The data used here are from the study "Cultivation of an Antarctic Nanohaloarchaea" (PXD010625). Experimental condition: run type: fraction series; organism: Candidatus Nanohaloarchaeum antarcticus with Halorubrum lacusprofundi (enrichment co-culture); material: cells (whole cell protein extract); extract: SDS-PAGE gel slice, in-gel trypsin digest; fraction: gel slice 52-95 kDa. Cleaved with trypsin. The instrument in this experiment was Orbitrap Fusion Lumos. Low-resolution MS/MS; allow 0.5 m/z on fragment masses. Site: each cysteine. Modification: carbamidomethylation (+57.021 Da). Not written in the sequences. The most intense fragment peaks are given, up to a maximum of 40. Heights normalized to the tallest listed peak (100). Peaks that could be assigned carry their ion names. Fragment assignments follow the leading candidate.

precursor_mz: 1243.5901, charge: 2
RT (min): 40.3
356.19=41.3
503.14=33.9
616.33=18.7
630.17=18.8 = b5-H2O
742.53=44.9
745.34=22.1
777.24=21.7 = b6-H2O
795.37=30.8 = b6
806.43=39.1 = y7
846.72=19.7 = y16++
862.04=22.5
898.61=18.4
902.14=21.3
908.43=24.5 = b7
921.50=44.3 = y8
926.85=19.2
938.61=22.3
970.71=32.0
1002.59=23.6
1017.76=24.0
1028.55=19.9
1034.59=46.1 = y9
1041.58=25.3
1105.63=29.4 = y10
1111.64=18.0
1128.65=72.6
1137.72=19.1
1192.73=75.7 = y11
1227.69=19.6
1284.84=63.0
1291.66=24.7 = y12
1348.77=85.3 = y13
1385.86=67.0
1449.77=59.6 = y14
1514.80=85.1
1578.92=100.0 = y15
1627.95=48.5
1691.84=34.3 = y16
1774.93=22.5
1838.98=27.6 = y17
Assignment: EYPEEFIETGVSAIDGM(ox)NTLVR
Reliability: 99%
Modified residues: oxidation on M17
Elemental formula: C108H168N26O39S
Precursor error: -1.1 ppm
Bond coverage: 11 of 21
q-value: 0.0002
Precursor neutral mass: 2485.166 Da